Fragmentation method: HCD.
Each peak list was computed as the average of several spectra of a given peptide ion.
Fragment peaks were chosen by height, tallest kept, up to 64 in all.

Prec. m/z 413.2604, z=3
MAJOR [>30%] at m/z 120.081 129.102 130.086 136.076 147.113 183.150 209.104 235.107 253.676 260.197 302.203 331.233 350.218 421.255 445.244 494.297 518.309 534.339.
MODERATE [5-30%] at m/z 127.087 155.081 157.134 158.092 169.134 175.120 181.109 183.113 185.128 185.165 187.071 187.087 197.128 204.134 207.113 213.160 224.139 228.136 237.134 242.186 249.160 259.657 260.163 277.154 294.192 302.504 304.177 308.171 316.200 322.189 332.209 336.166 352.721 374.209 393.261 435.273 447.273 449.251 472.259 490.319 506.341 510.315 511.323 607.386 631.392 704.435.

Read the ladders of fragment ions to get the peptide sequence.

Given a precursor m/z of 413.2604 and a charge of 3+, the neutral mass equals 1236.759 Da.

In the y series, reading runs from the C-terminus and begins at water plus a proton (19.018):
y1 147.113: +128.095 = K
y2 260.197: +113.084 = L/I
y3 331.233: +71.036 = A
y4 494.297: +163.064 = Y
y5 607.386: +113.089 = L/I
y6 704.435: +97.049 = P
Difference between MH+ and the last y ion: 533.33 = a gap, left open

In the b series, reading runs from the N-terminus and begins at a proton (1.007):
b2 213.160: +212.153 = a gap that fits L/I + V (order open)
b3 350.218: +137.058 = H
b4 421.255: +71.037 = A
b5 534.339: +113.084 = L/I
b6 631.392: +97.053 = P

These singly charged ions give only part of the sequence: {212.153}HALPLYALK. L is written for L/I.

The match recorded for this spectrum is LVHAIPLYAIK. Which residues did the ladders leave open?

212.153 = LV (calculated 212.152)
Total: 1236.759 Da calculated, 1236.759 Da from the precursor.

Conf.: very strong
Fragment assignments:
| m/z | ion |
|---|---|
| 147.113 | y1 |
| 260.197 | y2 |
| 331.233 | y3 |
| 494.297 | y4 |
| 607.386 | y5 |
| 704.435 | y6 |
| 352.721 | y6^2 |
| 213.160 | b2 |
| 350.218 | b3 |
| 421.255 | b4 |
| 534.339 | b5 |
| 631.392 | b6 |
| 316.200 | b6^2 |
| 129.102 | y1-18 |
| 130.086 | y1-17 |
| 242.186 | y2-18 |
| 332.209 | b3-18 |
| 185.165 | a2 |
| 393.261 | a4 |
| 506.341 | a5 |
| 157.134 | int. AI-28 |
| 181.109 | int. HA-28 |
| 185.128 | int. AI |
| 207.113 | int. YA-28 |
| 209.104 | int. HA |
| 235.107 | int. YA |
| 237.134 | int. VH |
| 249.160 | int. LY-28 |
| 277.154 | int. LY |
| 308.171 | int. VHA |
| 322.189 | int. HAI |
| 374.209 | int. PLY |
| 445.244 | int. PLYA |
| 136.076 | immonium Y |